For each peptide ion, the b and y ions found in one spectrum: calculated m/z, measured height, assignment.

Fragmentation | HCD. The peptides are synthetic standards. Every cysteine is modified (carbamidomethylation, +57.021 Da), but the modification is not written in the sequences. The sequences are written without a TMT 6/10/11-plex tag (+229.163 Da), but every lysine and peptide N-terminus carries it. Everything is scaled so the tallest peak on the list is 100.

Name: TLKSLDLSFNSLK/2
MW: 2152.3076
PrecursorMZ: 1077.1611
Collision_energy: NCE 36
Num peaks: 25
331.218 16 b1+
376.276 82 y1+
444.302 15 b2+
489.360 22 y2+
558.855 18 b6++
576.392 22 y3+
690.435 16 y4+
789.469 11 b10++
801.560 33 b3+
832.985 12 b11++
837.503 18 y5+
888.592 16 b4+
912.056 15 y12++
924.535 23 y6+
1001.676 15 b5+
1037.619 78 y7+
1116.703 100 b6+
1152.646 16 y8+
1229.787 16 b7+
1265.730 14 y9+
1316.819 19 b8+
1352.762 27 y10+
1463.887 8 b9+
1664.962 8 b11+
1710.020 7 y11+

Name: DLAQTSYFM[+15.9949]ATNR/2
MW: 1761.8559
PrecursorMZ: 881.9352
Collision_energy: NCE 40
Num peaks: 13
175.119 33 y1+
289.162 18 y2+
345.197 100 b1+
390.210 7 y3+
458.281 42 b2+
461.247 16 y4+
529.318 50 b3+
653.298 2 y11++
657.377 37 b4+
758.425 19 b5+
845.457 26 b6+
1008.520 14 b7+
1155.588 6 b8+

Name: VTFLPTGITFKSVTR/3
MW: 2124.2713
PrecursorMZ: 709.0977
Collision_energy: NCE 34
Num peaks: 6
175.119 33 y1+
329.239 67 b1+
577.355 33 b3+
690.439 67 b4+
718.427 100 y11++
899.027 33 y14++

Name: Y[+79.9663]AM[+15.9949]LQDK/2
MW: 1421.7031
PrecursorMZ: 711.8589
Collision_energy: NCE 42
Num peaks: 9
376.276 100 y1+
473.200 43 b1+
491.303 21 y2+
544.237 28 b2+
619.361 24 y3+
691.272 4 b3+
732.445 18 y4+
804.356 2 b4+
1047.442 3 b6+

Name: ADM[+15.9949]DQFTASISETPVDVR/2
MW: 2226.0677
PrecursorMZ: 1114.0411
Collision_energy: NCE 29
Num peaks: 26
175.119 11 y1+
274.187 100 y2+
301.207 6 b1+
389.214 1 y3+
416.234 21 b2+
585.336 10 y5+
678.297 10 b4+
686.383 11 y6+
806.355 3 b5+
815.426 1 y7+
902.458 7 y8+
953.424 3 b6+
1015.542 3 y9+
1054.471 3 b7+
1102.574 6 y10+
1125.508 3 b8+
1173.611 7 y11+
1212.540 3 b9+
1274.659 6 y12+
1325.625 3 b10+
1421.727 4 y13+
1541.699 3 b12+
1549.786 10 y14+
1642.747 3 b13+
1664.813 1 y15+
1953.895 4 b16+

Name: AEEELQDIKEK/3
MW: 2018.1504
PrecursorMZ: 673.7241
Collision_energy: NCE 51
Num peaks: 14
301.207 64 b1+
376.276 42 y1+
430.250 84 b2+
431.792 2 y3++
488.334 6 y4++
505.318 33 y2+
559.292 88 b3+
688.335 100 b4+
801.419 21 b5+
862.576 6 y3+
929.478 9 b6+
975.660 3 y4+
1044.505 35 b7+
1090.687 2 y5+

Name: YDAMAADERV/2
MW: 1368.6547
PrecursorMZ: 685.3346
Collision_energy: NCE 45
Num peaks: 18
118.086 4 y1+
274.187 38 y2+
393.234 22 b1+
396.189 2 y7++
403.230 100 y3+
508.260 100 b2+
518.257 3 y4+
579.298 72 b3+
589.294 1 y5+
660.331 3 y6+
710.338 56 b4+
781.375 30 b5+
791.372 2 y7+
852.412 8 b6+
862.409 13 y8+
967.439 16 b7+
977.436 2 y9+
1096.482 3 b8+

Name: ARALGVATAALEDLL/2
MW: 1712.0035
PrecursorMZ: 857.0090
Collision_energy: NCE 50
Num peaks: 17
132.102 5 y1+
245.186 4 y2+
301.207 23 b1+
434.782 82 b7++
457.308 22 b2+
485.306 100 b8++
520.824 47 b9++
528.346 5 b3+
556.343 11 b10++
641.430 7 b4+
698.451 27 b5+
797.519 26 b6+
868.557 23 b7+
969.604 16 b8+
1040.641 16 b9+
1111.678 7 b10+
1468.832 3 b13+

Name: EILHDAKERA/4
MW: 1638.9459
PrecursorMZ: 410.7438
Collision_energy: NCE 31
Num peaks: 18
246.156 4 y2+
352.531 38 y7+++
359.213 38 b1+
361.724 7 b4++
366.732 10 y4++
390.226 3 y8+++
402.250 41 y5++
419.237 10 b5++
422.592 3 b7+++
427.921 2 y9+++
454.756 2 b6++
459.764 100 y6++
465.606 4 b8+++
472.297 71 b2+
528.293 57 y7++
584.835 5 y8++
585.381 46 b3+
641.377 2 y9++